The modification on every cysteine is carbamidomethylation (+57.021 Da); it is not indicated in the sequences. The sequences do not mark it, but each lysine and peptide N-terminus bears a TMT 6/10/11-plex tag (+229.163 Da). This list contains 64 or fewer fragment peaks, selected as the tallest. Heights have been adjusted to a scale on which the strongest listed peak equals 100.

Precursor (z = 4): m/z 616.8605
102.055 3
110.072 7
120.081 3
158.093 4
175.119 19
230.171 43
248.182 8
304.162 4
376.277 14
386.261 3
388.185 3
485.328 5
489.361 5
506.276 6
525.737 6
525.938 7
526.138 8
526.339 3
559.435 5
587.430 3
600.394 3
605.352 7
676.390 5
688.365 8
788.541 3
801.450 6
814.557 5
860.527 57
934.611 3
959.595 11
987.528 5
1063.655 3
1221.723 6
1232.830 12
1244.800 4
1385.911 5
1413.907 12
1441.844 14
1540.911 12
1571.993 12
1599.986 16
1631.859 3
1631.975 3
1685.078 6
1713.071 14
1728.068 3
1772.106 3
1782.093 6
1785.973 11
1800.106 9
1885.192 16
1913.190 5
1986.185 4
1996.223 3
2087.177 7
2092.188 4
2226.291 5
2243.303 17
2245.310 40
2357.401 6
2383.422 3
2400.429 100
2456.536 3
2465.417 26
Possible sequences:
1. KGTDVPKWISIM[+15.9949]TER (prob. 99%)
Modifications: oxidation on M12
Precursor error: +0.0 ppm
Bond coverage: 10 of 14
Observed mass: 2463.413 Da
Residues whose order the peaks leave open: G2-D4, P6-K7, M12-T13
Peaks accounted for:
102.055: imm. E
158.093: y1-NH3+
175.119: y1+
230.171: intact tag
304.162: y2+
388.185: y3-NH3+
559.435: a1+
587.430: b1+
688.365: y6-CH4SO+
801.450: y7-CH4SO+
860.527: b4+
959.595: b5+
987.528: y8-CH4SO+
1385.911: a7+
1413.907: b7+
1441.844: y10-CH4SO+
1540.911: y11-CH4SO+
1571.993: a8+
1599.986: b8+
1685.078: a9+
1713.071: b9+
1772.106: a10+
1782.093: b10-H2O+
1800.106: b10+
1885.192: a11+
1913.190: b11+
1996.223: b12-CH4SO+

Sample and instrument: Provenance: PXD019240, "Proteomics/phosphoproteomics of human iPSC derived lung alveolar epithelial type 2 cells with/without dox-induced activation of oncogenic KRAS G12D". The sample under study is from Homo sapiens. Conditions of this sample: strain: iPSC line with NKX2-1 GFP and SFTPC tdTomato reporters; material: iPSC-derived alveolar epithelial type 2 cells; genotype: doxycycline-inducible KRAS G12D in AAVS1; extract: whole proteome; tmt mix: doxycycline vs vehicle. The protease here was trypsin. The peptides were measured on Q Exactive HF-X. These are deconvoluted peaks, so an ion of higher charge, the precursor included, can appear at its 1+ m/z.